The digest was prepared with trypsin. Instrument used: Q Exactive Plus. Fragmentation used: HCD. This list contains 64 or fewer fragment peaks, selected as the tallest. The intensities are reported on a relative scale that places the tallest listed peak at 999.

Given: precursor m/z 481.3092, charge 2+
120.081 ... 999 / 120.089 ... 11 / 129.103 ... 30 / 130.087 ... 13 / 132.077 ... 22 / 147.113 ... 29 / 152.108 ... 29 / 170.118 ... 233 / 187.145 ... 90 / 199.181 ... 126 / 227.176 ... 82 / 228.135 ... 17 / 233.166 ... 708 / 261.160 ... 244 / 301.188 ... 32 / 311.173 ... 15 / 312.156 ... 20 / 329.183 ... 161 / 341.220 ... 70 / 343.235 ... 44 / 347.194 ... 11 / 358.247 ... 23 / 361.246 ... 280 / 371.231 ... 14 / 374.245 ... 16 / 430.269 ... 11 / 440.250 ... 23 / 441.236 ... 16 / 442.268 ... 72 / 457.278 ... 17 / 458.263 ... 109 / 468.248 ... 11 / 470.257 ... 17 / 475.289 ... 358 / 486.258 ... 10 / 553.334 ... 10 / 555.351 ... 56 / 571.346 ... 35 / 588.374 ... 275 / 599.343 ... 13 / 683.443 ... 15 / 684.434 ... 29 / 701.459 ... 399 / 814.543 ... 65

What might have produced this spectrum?
1. FLLINK(+86.04)K | 90%

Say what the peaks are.
120.08 = Imm-F, 129.10 = y1-18, 130.09 = y1-17, 147.11 = y1, 199.18 = internal-LL-28, 227.18 = internal-LL, 228.14 = internal-IN, 233.17 = a2, 261.16 = b2, 301.19 = internal-NK(+86.04)-28, 329.18 = internal-NK(+86.04), 341.22 = internal-LIN, 343.24 = y2-18, 361.25 = y2, 374.25 = b3, 442.27 = internal-INK(+86.04), 457.28 = y3-18, 458.26 = y3-17, 475.29 = y3, 555.35 = internal-LINK(+86.04), 571.35 = y4-17, 588.37 = y4, 684.43 = y5-17, 701.46 = y5, 814.54 = y6

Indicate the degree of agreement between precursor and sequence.
Theoretical m/z = 481.3077, thus error = +3.2 ppm.

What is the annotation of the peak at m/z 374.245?
m/z 374.245: b3, the first 3 residues (FLL), charge 1+.

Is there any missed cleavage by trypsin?
The peptide contains none.